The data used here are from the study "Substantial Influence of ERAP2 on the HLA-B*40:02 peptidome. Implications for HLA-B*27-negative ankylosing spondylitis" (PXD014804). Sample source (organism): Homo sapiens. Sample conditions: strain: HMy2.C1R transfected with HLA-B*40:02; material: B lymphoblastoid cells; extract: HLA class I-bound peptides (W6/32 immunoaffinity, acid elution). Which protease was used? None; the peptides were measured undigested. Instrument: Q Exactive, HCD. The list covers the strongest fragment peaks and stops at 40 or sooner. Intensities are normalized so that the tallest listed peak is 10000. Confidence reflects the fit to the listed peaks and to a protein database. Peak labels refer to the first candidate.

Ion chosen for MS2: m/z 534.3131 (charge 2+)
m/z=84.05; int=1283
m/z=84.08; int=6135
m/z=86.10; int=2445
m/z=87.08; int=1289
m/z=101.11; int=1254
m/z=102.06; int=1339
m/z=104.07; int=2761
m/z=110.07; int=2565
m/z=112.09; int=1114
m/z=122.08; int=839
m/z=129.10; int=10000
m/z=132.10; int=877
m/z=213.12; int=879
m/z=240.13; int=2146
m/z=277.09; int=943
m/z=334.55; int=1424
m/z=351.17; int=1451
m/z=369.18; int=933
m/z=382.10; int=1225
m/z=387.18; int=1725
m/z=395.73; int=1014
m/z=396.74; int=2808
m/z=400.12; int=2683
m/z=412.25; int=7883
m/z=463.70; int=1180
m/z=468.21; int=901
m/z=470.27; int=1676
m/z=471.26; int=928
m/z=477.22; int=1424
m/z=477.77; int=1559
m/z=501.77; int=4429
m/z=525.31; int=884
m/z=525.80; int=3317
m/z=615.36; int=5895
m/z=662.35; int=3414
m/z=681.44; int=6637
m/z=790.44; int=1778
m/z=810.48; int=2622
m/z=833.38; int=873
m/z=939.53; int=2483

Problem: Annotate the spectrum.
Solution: 132.10 [y1], 681.44 [y6], 810.48 [y7], 939.53 [y8], 470.27 [y8^2+], 387.18 [b3], 396.74 [y7-H2O^2+], 240.13 [b2-H2O], 369.18 [b3-H2O], 101.11 [a1], 525.31 [p-H2O^2+], 525.80 [p-NH3^2+], 84.05 [E-H2O immonium], 84.08 [K-NH3 immonium], 86.10 [L/I immonium], 102.06 [E immonium], 112.09 [R-NH3 immonium]

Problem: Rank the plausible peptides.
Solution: KEEPKARPL
Estimated confidence: 99%

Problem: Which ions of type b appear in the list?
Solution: b3.

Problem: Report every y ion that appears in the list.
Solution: y1, y6, y7 and y8.

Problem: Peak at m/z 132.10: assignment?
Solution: m/z 132.10 is y1: the last residue (L), charge 1+.